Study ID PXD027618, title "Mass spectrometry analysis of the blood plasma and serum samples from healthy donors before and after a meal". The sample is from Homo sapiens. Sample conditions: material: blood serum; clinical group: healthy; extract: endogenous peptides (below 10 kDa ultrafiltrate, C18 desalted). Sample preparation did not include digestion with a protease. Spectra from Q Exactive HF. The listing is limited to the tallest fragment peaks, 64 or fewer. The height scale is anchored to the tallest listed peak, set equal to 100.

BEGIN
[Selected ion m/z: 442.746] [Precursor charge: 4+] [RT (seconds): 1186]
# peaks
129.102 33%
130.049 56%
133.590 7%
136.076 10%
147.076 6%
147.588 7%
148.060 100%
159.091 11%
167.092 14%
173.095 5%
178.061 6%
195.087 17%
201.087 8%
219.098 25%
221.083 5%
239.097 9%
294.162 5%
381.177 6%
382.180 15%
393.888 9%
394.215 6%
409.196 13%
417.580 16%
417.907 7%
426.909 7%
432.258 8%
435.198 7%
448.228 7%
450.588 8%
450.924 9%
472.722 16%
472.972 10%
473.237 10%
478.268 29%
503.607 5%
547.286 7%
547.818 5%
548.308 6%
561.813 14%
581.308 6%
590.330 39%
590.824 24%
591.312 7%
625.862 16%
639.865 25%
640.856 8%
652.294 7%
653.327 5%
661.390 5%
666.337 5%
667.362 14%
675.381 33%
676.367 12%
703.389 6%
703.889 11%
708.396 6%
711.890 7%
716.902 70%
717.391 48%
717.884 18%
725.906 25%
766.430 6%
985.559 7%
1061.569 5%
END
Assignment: VGSKTKEGVVHGVATVAE (confidence 99%)
PTMs: none; Molecular formula: C76H130N22O26; Cleavages seen: 9 of 17; From protein: Alpha-synuclein (SNCA, P37840); Residues: 40-57; Species: Homo sapiens; Observed mass: 1766.955 Da
Assignments: a2 (129.102), y1-H2O (130.049), y1 (148.060), HG-CO internal (167.092), HG internal (195.087), y2-H2O (201.087), y2 (219.098), b12 3+ (393.888), b8 2+ (394.215), b13 3+ (426.909), b14 3+ (450.588), b14 3+ M+1 (450.924), b11 2+ (561.813), b12 2+ (590.330), b13 2+ (639.865), b14 2+ (675.381), b15-H2O 2+ (716.902), b15-NH3 2+ (717.391), b15 2+ (725.906), b16-H2O 2+ (766.430), b10 (985.559)